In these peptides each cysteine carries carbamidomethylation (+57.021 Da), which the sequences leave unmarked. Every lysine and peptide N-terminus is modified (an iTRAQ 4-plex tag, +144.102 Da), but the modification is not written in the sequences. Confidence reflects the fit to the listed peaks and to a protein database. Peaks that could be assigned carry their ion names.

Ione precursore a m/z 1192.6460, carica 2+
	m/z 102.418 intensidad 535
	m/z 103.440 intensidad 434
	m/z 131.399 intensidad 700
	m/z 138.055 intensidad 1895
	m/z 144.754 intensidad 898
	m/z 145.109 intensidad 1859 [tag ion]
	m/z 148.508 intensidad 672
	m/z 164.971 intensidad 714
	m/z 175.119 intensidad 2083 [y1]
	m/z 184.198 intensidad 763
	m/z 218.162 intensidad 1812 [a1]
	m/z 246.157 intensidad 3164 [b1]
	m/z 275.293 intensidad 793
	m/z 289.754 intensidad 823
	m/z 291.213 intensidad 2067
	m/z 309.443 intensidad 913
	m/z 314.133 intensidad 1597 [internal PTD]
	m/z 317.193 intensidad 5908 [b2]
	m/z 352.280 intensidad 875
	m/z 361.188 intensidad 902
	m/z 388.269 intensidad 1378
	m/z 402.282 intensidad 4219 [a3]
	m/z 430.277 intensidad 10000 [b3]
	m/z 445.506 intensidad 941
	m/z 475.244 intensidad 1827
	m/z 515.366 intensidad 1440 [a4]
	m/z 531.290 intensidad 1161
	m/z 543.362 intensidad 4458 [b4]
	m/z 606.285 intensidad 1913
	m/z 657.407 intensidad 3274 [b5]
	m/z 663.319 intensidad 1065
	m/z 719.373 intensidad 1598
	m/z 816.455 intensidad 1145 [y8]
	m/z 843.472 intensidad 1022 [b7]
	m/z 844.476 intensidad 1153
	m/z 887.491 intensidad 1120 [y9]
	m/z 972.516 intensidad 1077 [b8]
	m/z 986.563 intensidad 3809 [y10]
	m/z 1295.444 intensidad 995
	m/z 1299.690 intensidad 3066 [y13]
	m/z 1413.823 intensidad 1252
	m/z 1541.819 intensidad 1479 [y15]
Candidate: TALINADELPTDVASGEALLAR (confidence 99%)
Formula: C100[13C]3H174N27[15N]O36
Mass error: +2.4 ppm
Intensity explained: 67%
Backbone bonds with an ion: 12 of 21
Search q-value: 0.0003
Protein match: Spectrin alpha chain, erythrocytic 1 (Spta1, P08032)
Residues: 388-409
Taxon: Mus musculus
Neutral mass: 2383.277 Da

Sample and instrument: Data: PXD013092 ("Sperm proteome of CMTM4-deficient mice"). Species: Mus musculus. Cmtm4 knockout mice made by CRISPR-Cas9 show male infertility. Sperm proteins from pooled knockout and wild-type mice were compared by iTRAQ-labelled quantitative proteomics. The sample: material: sperm; itraq mix: Cmtm4 knockout and wild type. The peptides result from digestion with trypsin. MS/MS acquired on Q Exactive.